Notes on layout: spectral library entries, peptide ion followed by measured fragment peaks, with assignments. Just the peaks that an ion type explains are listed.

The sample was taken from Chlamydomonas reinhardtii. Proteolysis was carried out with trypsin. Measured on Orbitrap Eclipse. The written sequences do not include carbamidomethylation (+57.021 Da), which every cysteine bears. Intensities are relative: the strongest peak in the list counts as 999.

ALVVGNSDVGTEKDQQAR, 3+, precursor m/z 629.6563
pk 157.134 287 <a(2)>
pk 185.128 456 <b(2)>
pk 213.160 59 <int. LV>
pk 284.197 263 <b(3)>
pk 355.270 55 <a(4)>
pk 383.265 54 <b(4)>
pk 566.292 135 <y(10)^2+>
pk 568.284 155 <y(16)^3+>
pk 623.804 64 <y(11)^2+>
pk 667.322 89 <y(12)^2+>
pk 724.341 109 <y(13)^2+>
pk 744.340 52 <y(14)-NH3^2+>
pk 745.399 54 <y(6)>
pk 752.853 999 <y(14)^2+>
pk 802.387 994 <y(15)^2+>
pk 842.913 67 <y(16)-H2O^2+>
pk 851.921 403 <y(16)^2+>
pk 874.438 75 <y(7)>
pk 1032.505 219 <y(9)>
How sure: 99%